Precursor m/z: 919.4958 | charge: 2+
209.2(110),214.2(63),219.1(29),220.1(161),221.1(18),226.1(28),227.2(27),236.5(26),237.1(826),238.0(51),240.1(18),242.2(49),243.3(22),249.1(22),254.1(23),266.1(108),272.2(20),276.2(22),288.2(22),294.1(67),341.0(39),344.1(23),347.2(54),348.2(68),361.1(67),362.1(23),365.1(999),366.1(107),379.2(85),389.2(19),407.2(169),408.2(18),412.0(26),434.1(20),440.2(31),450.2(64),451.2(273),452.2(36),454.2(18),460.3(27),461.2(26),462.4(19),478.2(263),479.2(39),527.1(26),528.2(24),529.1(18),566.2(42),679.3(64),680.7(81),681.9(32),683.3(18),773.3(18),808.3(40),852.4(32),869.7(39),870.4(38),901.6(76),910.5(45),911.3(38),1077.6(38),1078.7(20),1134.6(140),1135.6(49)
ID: VHQLPEGGVLEIDYLR [secure]
Chemical formula: C83H132N22O25
Monoisotopic mass: 1836.9734 Da
Error: +2.0 ppm
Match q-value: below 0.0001
Protein: Antilisterial bacteriocin subtilosin biosynthesis protein AlbA (albA, P71011)
Protein's organism: Bacillus subtilis
Neutral mass: 1836.977 Da
Marked peaks: 288.2 = y2+, 451.2 = y3+, 566.2 = y4+, 679.3 = y5+, 808.3 = y6+, 1077.6 = y9+, 1134.6 = y10+, 680.7 = y12++, 237.1 = b2+, 365.1 = b3+, 478.2 = b4+, 434.1 = y3-NH3+, 219.1 = b2-H2O+, 220.1 = b2-NH3+, 347.2 = b3-H2O+, 348.2 = b3-NH3+, 460.3 = b4-H2O+, 209.2 = a2+, 910.5 = precursor-H2O++, 366.1 = b3+ 13C, 452.2 = y3+ 13C, 479.2 = b4+ 13C, 1078.7 = y9+ 13C, 1135.6 = y10+ 13C

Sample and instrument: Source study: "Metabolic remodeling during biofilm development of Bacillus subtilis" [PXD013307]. Sample species: Bacillus subtilis subsp. subtilis NCIB 3610 = ATCC 6051 = DSM 10. Experimental condition: strain: NCIB 3610; material: pellicle biofilm cells; time: 28 h. Peptides were produced with trypsin as the protease. Fragmentation was carried out by HCD. Fragments were measured at unit resolution, so match them within 0.5 m/z.